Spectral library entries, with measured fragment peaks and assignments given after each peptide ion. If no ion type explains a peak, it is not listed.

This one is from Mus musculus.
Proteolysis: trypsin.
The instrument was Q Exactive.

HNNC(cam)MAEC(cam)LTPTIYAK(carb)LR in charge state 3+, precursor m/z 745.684
Mz=102.055, intensity=4, annotation=Imm-E; Mz=104.053, intensity=3, annotation=Imm-M; Mz=110.071, intensity=12, annotation=Imm-H;
Mz=133.043, intensity=5, annotation=Imm-C(cam); Mz=136.076, intensity=7, annotation=Imm-Y; Mz=171.112, intensity=8, annotation=internal TP-CO;
Mz=175.119, intensity=6, annotation=y1; Mz=181.097, intensity=7, annotation=internal TP-H2O; Mz=187.144, intensity=17, annotation=internal LT-CO;
Mz=199.107, intensity=10, annotation=internal TP; Mz=201.087, intensity=2, annotation=internal AE; Mz=215.139, intensity=9, annotation=internal LT;
Mz=252.108, intensity=5, annotation=b2; Mz=288.202, intensity=3, annotation=y2; Mz=364.632, intensity=3, annotation=b6^2;
Mz=429.155, intensity=2, annotation=b7^2; Mz=459.305, intensity=3, annotation=y3; Mz=526.180, intensity=7, annotation=b4;
Mz=530.339, intensity=12, annotation=y4; Mz=657.219, intensity=17, annotation=b5; Mz=676.378, intensity=3, annotation=y5-NH3;
Mz=693.403, intensity=42, annotation=y5; Mz=728.257, intensity=18, annotation=b6; Mz=806.484, intensity=20, annotation=y6;
Mz=829.308, intensity=2, annotation=a7; Mz=840.279, intensity=2, annotation=b7-NH3; Mz=857.300, intensity=34, annotation=b7;
Mz=907.533, intensity=12, annotation=y7; Mz=986.572, intensity=4, annotation=y8-H2O; Mz=987.565, intensity=10, annotation=y8-NH3;
Mz=1004.586, intensity=100, annotation=y8; Mz=1017.324, intensity=3, annotation=b8; Mz=1105.632, intensity=7, annotation=y9;
Mz=1214.446, intensity=8, annotation=b10-NH3
P(correct): 90%